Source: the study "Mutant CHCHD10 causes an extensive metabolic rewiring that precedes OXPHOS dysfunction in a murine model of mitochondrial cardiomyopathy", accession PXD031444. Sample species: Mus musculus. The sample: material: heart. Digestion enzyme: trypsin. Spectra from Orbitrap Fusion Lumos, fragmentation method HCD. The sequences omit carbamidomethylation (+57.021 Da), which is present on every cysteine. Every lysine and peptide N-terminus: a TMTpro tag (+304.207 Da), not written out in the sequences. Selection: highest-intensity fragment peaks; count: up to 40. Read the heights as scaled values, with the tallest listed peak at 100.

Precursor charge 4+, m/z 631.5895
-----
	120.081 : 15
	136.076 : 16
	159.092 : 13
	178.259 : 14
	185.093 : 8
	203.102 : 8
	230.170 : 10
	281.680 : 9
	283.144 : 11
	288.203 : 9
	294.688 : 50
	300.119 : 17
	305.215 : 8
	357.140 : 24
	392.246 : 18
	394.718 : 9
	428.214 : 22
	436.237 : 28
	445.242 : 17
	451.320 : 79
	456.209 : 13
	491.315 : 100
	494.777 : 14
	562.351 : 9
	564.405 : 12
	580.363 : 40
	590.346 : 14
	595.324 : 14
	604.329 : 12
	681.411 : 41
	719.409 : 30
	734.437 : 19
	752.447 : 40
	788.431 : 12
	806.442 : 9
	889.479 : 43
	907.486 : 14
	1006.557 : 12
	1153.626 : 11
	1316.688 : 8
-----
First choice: SVPMSTVFYPSDGVATEK
Estimated probability: 99%
Modifications: only the fixed ones
Precursor error: +2.6 ppm
Cleavages seen: 12 of 17
Protein match: Transketolase (Tkt, P40142)
Location: 439-456
Protein's organism: Mus musculus
Precursor neutral mass: 2522.329 Da
Stretches of unproven order: P3-M4, P10-V14
Matched peaks:
120.08: immonium F
136.08: immonium Y
185.09: internal PS
281.68: y2-H2O²⁺
300.12: internal PSD
305.22: cleaved tag
357.14: internal PSDG
392.25: b1
451.32: y1
456.21: internal PSDGV
491.32: b2
562.35: y2-H2O
580.36: y2
595.32: y9-H2O²⁺
604.33: y9²⁺
681.41: y3
719.41: b4
734.44: y4-H2O
752.45: y4
788.43: b5-H2O
806.44: b5
889.48: b6-H2O
907.49: b6
1006.56: b7
1153.63: b8
1316.69: b9